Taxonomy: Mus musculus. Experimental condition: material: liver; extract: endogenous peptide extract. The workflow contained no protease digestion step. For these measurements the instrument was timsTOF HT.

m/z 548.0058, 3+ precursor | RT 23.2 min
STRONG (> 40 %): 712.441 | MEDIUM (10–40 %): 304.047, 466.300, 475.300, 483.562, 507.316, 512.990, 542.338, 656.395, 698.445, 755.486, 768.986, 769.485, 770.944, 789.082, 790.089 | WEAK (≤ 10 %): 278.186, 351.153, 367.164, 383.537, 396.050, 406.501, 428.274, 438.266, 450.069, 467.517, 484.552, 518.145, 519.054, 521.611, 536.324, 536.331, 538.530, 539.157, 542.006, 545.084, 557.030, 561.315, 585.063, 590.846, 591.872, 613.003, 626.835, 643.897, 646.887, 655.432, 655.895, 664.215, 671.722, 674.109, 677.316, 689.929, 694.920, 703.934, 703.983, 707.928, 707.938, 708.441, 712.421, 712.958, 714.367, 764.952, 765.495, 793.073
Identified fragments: 643.897 y(12)^2, 707.938 y(13)^2 +K, 764.952 y(14)^2 +N, 278.186 b(5)^2, 769.485 b(7) +TL, 655.895 b(12)^2, 712.441 b(13)^2 +L, 768.986 b(14)^2 +L, 646.887 b(12)-H2O^2, 703.934 b(13)-NH3^2, 542.006 p-H2O^3, 542.338 p-NH3^3, 708.441 y(13)^2 isotope
Top candidate: LNKAKTLGQRLSLLS - very strong, 99%
Molecular formula: C72H132N22O21 | Calculated monoisotopic mass: 1640.9937 Da | Precursor mass error: +1.1 ppm | Intensity explained: 36% | Bonds covered: 8 of 14 | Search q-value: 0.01 | Protein's organism: Mus musculus | Neutral mass: 1640.996 Da | Residues whose order the peaks leave open: A4-K5, T6-L7, G8-S12